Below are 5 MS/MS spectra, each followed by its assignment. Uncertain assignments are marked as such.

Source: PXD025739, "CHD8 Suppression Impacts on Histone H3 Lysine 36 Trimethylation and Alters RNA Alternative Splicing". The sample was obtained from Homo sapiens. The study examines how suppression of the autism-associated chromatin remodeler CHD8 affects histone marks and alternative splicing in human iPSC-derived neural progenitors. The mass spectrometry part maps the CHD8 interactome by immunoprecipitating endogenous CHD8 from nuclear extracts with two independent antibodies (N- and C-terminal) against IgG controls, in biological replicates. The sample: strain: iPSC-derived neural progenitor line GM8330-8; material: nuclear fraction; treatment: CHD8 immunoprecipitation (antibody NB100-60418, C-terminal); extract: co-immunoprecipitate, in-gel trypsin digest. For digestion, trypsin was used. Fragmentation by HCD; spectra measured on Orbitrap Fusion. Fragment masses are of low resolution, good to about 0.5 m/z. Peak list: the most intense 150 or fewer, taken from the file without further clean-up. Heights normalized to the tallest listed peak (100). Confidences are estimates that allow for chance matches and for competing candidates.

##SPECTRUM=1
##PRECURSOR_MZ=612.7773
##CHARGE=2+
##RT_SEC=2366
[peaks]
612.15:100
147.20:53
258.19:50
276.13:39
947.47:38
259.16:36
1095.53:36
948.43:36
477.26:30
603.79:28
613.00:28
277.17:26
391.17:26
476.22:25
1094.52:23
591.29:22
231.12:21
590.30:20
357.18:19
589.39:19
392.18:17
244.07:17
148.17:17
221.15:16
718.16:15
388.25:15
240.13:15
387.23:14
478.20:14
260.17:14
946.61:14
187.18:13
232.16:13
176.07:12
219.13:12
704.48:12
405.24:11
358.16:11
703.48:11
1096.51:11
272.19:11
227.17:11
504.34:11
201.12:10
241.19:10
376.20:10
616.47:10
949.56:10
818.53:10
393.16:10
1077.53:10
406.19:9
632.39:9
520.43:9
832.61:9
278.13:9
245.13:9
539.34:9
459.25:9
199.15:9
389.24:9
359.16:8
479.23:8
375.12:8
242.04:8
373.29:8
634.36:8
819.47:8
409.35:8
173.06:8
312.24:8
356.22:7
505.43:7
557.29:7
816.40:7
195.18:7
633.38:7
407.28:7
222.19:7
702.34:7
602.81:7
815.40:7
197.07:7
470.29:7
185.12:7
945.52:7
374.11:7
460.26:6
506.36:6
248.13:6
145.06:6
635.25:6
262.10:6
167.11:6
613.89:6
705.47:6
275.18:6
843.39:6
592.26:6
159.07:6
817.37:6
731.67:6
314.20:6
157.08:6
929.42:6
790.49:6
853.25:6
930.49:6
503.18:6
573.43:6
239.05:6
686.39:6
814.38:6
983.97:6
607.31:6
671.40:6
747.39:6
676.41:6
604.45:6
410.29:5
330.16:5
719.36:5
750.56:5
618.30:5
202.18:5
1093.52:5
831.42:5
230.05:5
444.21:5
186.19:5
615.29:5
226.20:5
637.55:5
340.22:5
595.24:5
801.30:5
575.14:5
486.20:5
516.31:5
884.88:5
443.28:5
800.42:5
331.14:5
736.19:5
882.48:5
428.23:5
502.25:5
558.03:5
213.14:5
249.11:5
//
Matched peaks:
147.20 y1 +K
276.13 y2 +E
391.17 y3 +D
948.43 y8
1077.53 y9 +E
476.22 b4
502.25 y4-H2O
503.18 y4-NH3
603.79 p-H2O²⁺
949.56 y8 M+1
Top hit: M[Oxidation]EQAKTEDEK
Conf.: good
Backbone bonds with an ion: 6 of 9; Protein: Optineurin (OPTN, Q96CV9); Protein positions: 374-383; Residues the ladder does not order: Q3-A4, K5-E7

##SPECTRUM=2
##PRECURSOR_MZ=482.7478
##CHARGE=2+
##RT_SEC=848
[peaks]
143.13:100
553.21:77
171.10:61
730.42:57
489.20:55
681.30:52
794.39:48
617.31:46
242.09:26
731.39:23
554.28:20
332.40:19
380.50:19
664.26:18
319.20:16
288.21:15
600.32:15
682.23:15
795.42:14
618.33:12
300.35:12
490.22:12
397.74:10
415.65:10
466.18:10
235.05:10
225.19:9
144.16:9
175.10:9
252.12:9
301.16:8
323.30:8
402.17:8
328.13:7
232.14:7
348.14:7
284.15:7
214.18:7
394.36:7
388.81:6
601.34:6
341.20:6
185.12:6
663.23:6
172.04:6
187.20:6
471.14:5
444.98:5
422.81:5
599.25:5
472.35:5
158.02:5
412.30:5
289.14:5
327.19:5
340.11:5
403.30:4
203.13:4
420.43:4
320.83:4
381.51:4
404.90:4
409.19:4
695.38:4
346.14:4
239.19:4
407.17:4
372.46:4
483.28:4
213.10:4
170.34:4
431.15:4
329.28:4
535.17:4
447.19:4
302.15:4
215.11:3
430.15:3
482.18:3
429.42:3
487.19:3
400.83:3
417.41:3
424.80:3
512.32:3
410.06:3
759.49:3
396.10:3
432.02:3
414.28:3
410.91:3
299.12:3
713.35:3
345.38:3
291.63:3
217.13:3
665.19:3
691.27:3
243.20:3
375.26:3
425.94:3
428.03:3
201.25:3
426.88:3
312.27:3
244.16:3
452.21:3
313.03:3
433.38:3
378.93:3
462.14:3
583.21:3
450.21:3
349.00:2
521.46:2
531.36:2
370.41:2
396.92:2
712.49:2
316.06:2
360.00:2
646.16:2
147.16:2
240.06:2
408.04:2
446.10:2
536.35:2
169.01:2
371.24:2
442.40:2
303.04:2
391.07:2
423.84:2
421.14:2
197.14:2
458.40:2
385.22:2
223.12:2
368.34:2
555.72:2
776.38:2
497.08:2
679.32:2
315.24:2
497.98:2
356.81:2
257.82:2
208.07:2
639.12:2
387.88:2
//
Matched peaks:
175.10 y1 +R
232.14 y2 +G
319.20 y3 +S
466.18 y4 +M[Oxidation]
553.21 y5 +S
681.30 y6 +Q
794.39 y7 +L
397.74 y7²⁺
171.10 b2 +AV
284.15 b3 +L
412.30 b4 +Q
664.26 y6-NH3
143.13 a2
554.28 y5 M+1
665.19 y6-NH3 M+1
682.23 y6 M+1
795.42 y7 M+1
Top hit: AVLQSM[Oxidation]SGR
Conf.: firm
Backbone bonds with an ion: 7 of 8; Residues the ladder does not order: A1-V2

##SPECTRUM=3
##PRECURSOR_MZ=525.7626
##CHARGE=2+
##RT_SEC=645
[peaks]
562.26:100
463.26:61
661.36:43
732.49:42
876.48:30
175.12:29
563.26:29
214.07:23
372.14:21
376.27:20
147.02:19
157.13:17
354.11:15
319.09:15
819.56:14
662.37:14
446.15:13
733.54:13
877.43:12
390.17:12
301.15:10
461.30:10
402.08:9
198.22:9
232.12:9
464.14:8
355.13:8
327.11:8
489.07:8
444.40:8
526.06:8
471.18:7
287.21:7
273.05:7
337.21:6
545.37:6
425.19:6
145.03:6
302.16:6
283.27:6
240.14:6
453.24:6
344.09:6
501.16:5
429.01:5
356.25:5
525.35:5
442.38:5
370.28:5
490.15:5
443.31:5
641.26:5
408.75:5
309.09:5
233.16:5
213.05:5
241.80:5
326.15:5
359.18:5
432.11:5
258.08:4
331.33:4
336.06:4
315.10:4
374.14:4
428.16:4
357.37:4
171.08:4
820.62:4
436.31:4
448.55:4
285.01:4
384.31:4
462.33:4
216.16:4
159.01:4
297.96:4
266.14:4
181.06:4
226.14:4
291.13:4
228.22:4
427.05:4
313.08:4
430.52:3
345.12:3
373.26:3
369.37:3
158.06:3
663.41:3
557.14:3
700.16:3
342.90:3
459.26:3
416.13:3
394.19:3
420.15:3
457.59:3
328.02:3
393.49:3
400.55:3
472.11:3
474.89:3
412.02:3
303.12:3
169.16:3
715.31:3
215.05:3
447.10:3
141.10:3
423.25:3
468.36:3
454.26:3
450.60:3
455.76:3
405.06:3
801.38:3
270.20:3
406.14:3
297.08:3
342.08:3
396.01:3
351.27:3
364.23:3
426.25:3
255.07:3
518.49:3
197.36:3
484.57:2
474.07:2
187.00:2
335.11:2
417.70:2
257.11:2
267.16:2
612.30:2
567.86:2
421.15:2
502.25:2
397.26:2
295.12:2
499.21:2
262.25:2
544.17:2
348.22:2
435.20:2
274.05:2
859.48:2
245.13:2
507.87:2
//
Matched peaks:
876.48 y8
562.26 b6
147.02 a2
157.13 b2-H2O or y1-H2O
175.12 b2 or y1
563.26 b6 M+1
877.43 y8 M+1
Top hit: SSESGNSVKR
Conf.: tentative
Competing matches: RM[Oxidation]QEMIAR, speculative
Another sequence also explains some of the peaks.

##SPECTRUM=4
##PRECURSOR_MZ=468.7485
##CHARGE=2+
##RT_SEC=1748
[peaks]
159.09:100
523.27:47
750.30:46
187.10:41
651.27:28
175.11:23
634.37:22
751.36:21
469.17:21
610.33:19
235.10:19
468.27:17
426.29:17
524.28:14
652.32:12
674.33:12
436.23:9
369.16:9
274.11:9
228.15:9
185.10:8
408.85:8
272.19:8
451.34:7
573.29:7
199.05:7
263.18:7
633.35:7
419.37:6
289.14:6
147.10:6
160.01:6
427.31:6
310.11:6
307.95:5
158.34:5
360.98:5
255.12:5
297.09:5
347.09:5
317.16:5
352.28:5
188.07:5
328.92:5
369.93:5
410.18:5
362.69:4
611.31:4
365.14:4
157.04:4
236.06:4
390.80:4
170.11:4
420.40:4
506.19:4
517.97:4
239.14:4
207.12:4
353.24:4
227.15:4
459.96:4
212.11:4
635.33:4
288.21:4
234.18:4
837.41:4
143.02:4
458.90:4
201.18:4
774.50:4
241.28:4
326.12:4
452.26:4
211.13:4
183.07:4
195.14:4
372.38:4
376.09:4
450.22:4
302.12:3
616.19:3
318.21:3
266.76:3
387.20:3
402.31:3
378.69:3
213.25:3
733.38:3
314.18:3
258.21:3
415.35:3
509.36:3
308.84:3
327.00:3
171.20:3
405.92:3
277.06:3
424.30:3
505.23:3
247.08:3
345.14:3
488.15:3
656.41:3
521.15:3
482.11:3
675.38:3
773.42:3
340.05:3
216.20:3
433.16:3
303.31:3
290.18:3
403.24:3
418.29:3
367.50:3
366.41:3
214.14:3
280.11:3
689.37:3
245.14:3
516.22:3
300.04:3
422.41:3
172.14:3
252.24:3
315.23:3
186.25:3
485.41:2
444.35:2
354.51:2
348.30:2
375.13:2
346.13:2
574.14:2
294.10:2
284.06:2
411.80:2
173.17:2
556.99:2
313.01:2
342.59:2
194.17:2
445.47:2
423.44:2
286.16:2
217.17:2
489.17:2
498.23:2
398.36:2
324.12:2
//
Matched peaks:
175.11 y1 +R
272.19 y2 +P
369.16 y3 +P
426.29 y4 +G
610.33 y6 +PS
159.09 b2 +SA
424.30 b5 +APP
212.11 b3-H2O
427.31 y4 M+1
611.31 y6 M+1
Top hit: SAAPPSGPPR
Conf.: firm
Backbone bonds with an ion: 7 of 9; Protein: Isoform 2 of Formin-like protein 3 (FMNL3, Q8IVF7-2); Protein positions: 962-971; Residues the ladder does not order: S1-A2, A3-P4

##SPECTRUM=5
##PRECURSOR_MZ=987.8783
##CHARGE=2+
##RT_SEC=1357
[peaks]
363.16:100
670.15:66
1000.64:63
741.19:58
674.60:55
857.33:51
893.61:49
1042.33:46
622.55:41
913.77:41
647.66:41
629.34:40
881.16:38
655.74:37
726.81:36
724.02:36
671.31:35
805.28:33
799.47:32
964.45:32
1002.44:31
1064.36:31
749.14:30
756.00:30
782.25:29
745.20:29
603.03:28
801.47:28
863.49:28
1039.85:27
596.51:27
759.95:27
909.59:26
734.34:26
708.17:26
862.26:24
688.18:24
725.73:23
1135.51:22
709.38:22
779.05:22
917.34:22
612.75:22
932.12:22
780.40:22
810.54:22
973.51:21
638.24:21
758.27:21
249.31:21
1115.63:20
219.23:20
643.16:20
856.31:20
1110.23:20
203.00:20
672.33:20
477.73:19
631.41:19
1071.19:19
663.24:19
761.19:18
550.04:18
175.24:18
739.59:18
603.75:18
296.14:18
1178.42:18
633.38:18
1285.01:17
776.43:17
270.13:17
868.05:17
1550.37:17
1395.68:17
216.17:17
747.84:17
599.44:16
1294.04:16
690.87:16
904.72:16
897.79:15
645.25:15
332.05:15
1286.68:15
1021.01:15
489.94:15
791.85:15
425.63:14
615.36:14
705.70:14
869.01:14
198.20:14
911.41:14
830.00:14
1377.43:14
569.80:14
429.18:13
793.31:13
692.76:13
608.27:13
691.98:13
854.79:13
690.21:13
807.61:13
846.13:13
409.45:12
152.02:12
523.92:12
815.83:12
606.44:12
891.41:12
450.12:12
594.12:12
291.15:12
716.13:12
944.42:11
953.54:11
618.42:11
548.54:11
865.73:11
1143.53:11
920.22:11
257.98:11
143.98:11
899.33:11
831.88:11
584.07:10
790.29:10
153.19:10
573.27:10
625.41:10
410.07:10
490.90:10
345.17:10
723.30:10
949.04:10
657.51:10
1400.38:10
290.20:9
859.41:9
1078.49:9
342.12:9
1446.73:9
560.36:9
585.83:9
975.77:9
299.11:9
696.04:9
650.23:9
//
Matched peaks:
175.24 y1 +R
290.20 y2 +D
708.17 y6
805.28 y7 +P
862.26 y8 +G
1064.36 y10 +TT
1178.42 y11 +N
741.19 y14²⁺ +SSE
363.16 b3 +C[Carbamidomethyl]SD
911.41 b8
345.17 b3-H2O
650.23 b6-H2O
Top hit: C[Carbamidomethyl]SDMSSENTTGPPSSM[Oxidation]DR
Conf.: good
Backbone bonds with an ion: 9 of 17; Protein: Protein ITPRID2 (ITPRID2, P28290); Protein positions: 673-690; Residues the ladder does not order: C1-D3, S5-E7, P13-M16